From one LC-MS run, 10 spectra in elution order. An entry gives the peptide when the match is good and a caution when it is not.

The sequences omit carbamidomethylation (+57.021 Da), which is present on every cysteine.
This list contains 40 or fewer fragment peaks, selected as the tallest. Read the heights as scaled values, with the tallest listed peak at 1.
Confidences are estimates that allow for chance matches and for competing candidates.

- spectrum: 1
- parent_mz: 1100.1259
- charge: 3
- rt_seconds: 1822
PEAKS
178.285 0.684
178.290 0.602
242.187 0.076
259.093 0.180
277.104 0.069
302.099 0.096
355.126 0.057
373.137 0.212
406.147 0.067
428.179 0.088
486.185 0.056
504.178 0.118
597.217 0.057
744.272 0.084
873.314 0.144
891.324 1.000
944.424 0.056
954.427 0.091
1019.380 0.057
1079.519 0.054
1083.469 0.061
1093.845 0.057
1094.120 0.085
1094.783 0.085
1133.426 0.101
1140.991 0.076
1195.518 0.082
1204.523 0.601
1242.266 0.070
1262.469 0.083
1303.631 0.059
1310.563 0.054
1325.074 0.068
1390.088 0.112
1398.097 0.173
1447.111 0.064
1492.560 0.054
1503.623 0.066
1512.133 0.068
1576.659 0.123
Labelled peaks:
y2-H2O	259.093
y2	277.104
b3	302.099
b4-H2O	355.126
b4	373.137
y3	406.147
int QPDS	428.179
b5	504.178
y7-H2O	873.314
y7	891.324
b17++	954.427
y8	1019.380
b19++	1083.469
precursor-H2O+++	1094.120
y9	1133.426
b21-H2O++	1195.518
b21++	1204.523
y10	1262.469
b23++	1310.563
y23++	1398.097
b25++	1447.111
y12	1492.560
Leading candidate: DGEAMPIENHLQLNDETEENQPDSWEEE
Reliability: low, 40%
Not ruled out: -
Observed mass: 3297.356 Da

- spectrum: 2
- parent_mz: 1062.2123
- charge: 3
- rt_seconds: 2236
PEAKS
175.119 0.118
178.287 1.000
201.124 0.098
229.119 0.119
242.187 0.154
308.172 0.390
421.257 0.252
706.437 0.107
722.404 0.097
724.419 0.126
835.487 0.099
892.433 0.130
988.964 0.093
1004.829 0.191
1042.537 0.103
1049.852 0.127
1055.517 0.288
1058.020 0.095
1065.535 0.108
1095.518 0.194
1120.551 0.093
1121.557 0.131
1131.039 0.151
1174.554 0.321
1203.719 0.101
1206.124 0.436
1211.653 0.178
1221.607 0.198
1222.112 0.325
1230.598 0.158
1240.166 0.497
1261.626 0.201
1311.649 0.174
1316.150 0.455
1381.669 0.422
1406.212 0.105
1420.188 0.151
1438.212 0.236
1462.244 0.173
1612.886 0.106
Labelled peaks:
y1	175.119
b3	308.172
b4	421.257
b7	722.404
b8	835.487
precursor-NH3+++	1055.517
y10	1120.551
y10 isotope	1121.557
y23++	1230.598
Leading candidate: AVHIMGLLSAGGVHSHEDHIMAMVELAAER at M+3
Reliability: low, 60%
Not ruled out: -
Observed mass: 3183.615 Da (M+3 peak)

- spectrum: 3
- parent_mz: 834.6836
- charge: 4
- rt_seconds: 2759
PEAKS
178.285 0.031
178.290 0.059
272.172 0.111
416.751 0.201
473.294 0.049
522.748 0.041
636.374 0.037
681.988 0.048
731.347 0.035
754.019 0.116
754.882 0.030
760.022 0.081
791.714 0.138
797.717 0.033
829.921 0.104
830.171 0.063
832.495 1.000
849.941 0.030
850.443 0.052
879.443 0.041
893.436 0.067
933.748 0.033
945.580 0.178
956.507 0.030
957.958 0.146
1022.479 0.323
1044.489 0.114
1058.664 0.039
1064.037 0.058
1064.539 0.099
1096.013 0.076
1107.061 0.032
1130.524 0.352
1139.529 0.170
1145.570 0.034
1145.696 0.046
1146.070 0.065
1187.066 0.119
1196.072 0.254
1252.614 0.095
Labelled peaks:
y7++	416.751
y8++	473.294
y5	636.374
b18+++	681.988
b14++	754.882
b20+++	760.022
b21+++	797.717
y7	832.495
b16++	893.436
y8	945.580
b17++	957.958
b18++	1022.479
y9	1058.664
b19++	1096.013
b20-H2O++	1130.524
b20++	1139.529
y10	1145.696
b21-H2O++	1187.066
b21++	1196.072
b22++	1252.614
Leading candidate: VMVTSHLGRPTEGE[+14.0157]YNEEFSLLPVVNYLK
Reliability: very low, 15%
Not ruled out: VMVTSHLGRPTE[+14.0157]GEYNEEFSLLPVVNYLK, very low, 15%; VMVTSHLGR[+14.0157]PTEGEYNEEFSLLPVVNYLK, very low, 5%
The site of the modification is ambiguous.
Observed mass: 3334.705 Da

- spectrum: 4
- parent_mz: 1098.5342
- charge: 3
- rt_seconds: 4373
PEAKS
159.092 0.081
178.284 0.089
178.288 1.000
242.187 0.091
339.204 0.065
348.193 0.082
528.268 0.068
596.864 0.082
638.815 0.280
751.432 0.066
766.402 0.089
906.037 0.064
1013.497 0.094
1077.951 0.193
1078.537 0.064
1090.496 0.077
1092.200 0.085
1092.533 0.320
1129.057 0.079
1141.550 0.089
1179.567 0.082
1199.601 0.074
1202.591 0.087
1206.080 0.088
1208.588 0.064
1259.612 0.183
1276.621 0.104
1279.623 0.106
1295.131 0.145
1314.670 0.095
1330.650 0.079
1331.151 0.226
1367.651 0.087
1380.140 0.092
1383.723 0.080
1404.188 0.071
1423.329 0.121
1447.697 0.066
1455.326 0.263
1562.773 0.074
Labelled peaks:
immonium W	159.092
precursor-H2O+++	1092.200
y18++	1092.533
y22++	1330.650
y22++ isotope	1331.151
b13-H2O	1562.773
Leading candidate: EFGLWHLEPEQITQGFVEFHDYLGLCK at M+1
Reliability: very low, 35%
Not ruled out: EFGLWHLEPEQITQ[+0.9840]GFVEFHDYLGLCK, very low, 5%
The extra dalton could be deamidation or an isotope peak.
Observed mass: 3292.581 Da (M+1 peak)

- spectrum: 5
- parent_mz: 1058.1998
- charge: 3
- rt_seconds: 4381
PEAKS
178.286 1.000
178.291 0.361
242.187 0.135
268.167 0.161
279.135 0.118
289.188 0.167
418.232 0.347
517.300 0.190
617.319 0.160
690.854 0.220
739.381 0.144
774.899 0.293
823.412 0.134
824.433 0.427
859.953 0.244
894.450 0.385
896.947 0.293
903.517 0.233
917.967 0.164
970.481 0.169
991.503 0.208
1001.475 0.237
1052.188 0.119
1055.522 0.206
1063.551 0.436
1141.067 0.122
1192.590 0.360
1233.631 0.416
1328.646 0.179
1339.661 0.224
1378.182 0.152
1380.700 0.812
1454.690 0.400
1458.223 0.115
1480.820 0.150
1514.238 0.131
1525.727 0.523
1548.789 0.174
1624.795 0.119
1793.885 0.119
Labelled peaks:
int PAV	268.167
y3	289.188
y4	418.232
y5	517.300
b12++	617.319
b13++	690.854
b14++	739.381
b15++	774.899
b8	823.412
b16++	824.433
b17++	859.953
b9	894.450
y17++	896.947
y9	903.517
y18++	970.481
b10	991.503
precursor-H2O+++	1052.188
b20++	1055.522
y10	1063.551
y11	1192.590
b12	1233.631
b25++	1328.646
y12	1339.661
b26++	1378.182
b13	1380.700
y13	1454.690
y14	1525.727
b15	1548.789
y15	1624.795
Leading candidate: LD[-18.0106]GASLHFAPLEFPAVADFECTTALVEAAK
Reliability: low, 50%
Not ruled out: LDGAS[-18.0106]LHFAPLEFPAVADFECTTALVEAAK, very low, 35%
The site of the modification is ambiguous.
Observed mass: 3171.578 Da

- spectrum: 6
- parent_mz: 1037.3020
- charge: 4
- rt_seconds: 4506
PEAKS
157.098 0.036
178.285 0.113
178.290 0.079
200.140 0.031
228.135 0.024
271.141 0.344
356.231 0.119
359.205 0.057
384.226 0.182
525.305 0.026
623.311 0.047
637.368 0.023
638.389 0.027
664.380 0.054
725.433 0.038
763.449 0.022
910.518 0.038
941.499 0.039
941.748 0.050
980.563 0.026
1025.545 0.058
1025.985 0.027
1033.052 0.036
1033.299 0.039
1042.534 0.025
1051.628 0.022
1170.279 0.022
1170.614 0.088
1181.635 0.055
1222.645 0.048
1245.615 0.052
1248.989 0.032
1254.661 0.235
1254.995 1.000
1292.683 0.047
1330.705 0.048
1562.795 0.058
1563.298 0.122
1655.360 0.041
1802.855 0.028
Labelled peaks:
b2	157.098
b3	271.141
a4	356.231
b4	384.226
int PGVSIA	525.305
b7	637.368
y6	664.380
y7	763.449
y8	910.518
y9	1025.545
y32+++	1170.279
y32+++ isotope	1170.614
y11	1181.635
y35+++	1254.661
y35+++ isotope	1254.995
y28++	1562.795
y28++ isotope	1563.298
y16	1802.855
Leading candidate: GVNLPGVSIALPALAEKDKQDLIFGCEQGVDFVAASFIR at M+1
Reliability: medium, 80%
Not ruled out: GVNLPGVSIALPALAEKDKQ[+0.9840]DLIFGCEQGVDFVAASFIR, very low, 5%
The extra dalton could be deamidation or an isotope peak.
Observed mass: 4145.179 Da (M+1 peak)

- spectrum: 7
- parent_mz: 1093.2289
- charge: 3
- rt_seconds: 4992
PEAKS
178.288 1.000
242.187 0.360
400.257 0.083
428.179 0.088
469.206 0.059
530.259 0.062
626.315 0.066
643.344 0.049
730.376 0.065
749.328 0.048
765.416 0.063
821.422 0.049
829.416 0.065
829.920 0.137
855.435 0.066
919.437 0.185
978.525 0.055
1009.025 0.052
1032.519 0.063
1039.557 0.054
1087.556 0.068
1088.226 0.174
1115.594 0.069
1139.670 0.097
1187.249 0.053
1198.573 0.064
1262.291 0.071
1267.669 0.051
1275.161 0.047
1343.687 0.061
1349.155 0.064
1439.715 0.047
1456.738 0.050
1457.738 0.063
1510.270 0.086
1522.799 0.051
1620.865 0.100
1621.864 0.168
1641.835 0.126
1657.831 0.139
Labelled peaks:
int PSQD	428.179
int PANGE	469.206
b5	530.259
b6-NH3	626.315
b6	643.344
b7	730.376
y5	749.328
y14++	829.416
y7-CH4SO	855.435
y7	919.437
y8	1032.519
precursor-NH3+++	1087.556
b12	1198.573
b16	1620.865
b16 isotope	1621.864
y14	1657.831
Leading candidate: STNNILSPANGEPIIVPSQDVVLGLYYM[+15.9949]TR
Reliability: fairly high, 90%
Not ruled out: -
Observed mass: 3276.665 Da

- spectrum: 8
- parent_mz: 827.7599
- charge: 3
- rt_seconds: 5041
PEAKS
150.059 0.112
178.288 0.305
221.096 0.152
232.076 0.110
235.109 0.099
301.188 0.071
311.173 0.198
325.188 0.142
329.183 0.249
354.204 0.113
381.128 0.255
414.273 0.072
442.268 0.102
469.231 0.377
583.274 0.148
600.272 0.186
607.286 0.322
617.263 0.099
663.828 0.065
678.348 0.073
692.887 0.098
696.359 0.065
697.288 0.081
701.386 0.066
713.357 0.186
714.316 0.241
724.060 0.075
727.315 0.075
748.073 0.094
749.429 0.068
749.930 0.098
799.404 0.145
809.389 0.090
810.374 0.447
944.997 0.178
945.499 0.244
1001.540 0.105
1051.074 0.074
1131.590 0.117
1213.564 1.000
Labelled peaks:
y1	150.059
y2	221.096
b2	235.109
y3	381.128
b14++	692.887
b15++	749.429
b15++ isotope	749.930
b18++	944.997
b18++ isotope	945.499
b19++	1001.540
b20++	1051.074
Leading candidate: SFLGASGLKPQQVALFEDLVCAM
Reliability: fairly high, 90%
Not ruled out: -
Observed mass: 2480.258 Da

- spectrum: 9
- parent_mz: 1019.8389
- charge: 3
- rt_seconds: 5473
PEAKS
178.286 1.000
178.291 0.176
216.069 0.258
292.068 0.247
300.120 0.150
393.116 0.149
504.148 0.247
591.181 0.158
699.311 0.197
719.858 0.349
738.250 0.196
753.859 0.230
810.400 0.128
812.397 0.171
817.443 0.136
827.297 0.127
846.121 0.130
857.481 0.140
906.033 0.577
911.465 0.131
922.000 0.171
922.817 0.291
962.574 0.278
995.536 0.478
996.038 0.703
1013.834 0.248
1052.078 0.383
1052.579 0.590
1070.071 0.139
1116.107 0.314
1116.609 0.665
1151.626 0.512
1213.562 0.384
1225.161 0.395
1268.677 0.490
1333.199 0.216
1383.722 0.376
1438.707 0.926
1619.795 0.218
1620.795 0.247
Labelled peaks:
y5	699.311
y12++	719.858
b13++	753.859
b14++	810.400
y6	812.397
y7	911.465
precursor-H2O+++	1013.834
y12	1438.707
b14	1619.795
b14 isotope	1620.795
Leading candidate: MVYHGNQVALTYEIPMAEVVLDFFDR
Reliability: low, 60%
Not ruled out: -
Observed mass: 3056.495 Da

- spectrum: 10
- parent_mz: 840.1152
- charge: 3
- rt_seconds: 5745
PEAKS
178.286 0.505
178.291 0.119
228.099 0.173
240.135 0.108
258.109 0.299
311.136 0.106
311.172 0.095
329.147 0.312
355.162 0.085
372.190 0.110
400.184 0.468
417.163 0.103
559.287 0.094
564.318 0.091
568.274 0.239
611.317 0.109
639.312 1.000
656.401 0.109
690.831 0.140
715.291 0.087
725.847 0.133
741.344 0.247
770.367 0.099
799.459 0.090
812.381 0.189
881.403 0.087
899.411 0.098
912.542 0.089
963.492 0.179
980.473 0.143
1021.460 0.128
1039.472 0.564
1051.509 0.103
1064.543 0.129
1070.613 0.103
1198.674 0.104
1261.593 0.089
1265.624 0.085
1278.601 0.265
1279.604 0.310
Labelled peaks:
y6	656.401
y7	799.459
y8	912.542
y10	1070.613
y11	1198.674
Leading candidate: FQTAFAQLADNLQSALE[+14.0157]PILADK
Reliability: low, 40%
Not ruled out: -
Observed mass: 2517.324 Da

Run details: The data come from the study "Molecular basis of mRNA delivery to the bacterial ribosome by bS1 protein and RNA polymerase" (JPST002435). Derived from Escherichia coli. The sample: fraction: peptide SEC fraction 6. Protein digestion was performed with trypsin. The peptide ions were fragmented by HCD; the mass spectrometer was Orbitrap Fusion Lumos.